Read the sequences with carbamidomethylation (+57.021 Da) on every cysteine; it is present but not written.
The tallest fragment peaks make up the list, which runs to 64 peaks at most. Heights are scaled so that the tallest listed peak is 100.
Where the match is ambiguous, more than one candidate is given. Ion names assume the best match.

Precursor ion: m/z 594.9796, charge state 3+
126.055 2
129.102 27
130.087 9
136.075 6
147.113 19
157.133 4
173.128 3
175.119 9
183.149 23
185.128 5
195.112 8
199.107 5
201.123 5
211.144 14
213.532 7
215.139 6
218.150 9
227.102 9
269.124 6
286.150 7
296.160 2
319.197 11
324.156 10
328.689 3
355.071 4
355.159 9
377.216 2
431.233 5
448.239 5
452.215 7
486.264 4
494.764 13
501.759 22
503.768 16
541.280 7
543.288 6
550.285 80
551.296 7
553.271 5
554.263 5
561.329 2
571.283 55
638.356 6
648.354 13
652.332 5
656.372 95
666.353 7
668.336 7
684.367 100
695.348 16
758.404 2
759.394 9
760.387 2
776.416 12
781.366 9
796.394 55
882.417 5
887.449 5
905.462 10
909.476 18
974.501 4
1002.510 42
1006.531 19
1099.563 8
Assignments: 129.102 is y1-H2O, 130.087 is y1-NH3, 147.113 is y1, 183.149 is internal IP-CO, 195.112 is internal PP, 199.107 is internal PE-CO, 201.123 is y2-NH3, 211.144 is internal IP, 218.150 is y2, 227.102 is internal PE, 269.124 is b2-NH3, 286.150 is b2, 319.197 is y3, 324.156 is internal PPE, 355.159 is internal PEQ, 448.239 is y4, 452.215 is internal PPEQ, 501.759 is y9^2, 541.280 is y10-H2O^2, 543.288 is a5, 550.285 is y10^2, 553.271 is b5-H2O, 554.263 is b5-NH3, 561.329 is y5, 571.283 is b5, 648.354 is y6, 652.332 is internal PPEQSL, 656.372 is a6, 666.353 is b6-H2O, 684.367 is b6, 758.404 is y7-H2O, 759.394 is y7-NH3, 776.416 is y7, 887.449 is y8-H2O, 905.462 is y8, 1002.510 is y9, 1099.563 is y10
Candidate peptides:
1) EREVGIPPEQSLETAK: confident
PTMs: none; Precursor error: +0.6 ppm; Matched intensity: 74%; Cleavages seen: 12 of 15; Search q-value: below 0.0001; Protein: Actin-related protein 3 (DPMN_061012, A0A9D4C722); Location: 210-225; Stretches of unproven order: E1-R2, E3-G5
Probable second peptide in the scan: IAPLTTYQQR [z=2] - 175.119 is y1, 185.128 is b2, 431.233 is y3, 695.348 is y5, 796.394 is y6, 909.476 is y7, 1006.531 is y8

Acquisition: Sample source (organism): Dreissena polymorpha. Protease used: trypsin. Spectra from Q Exactive.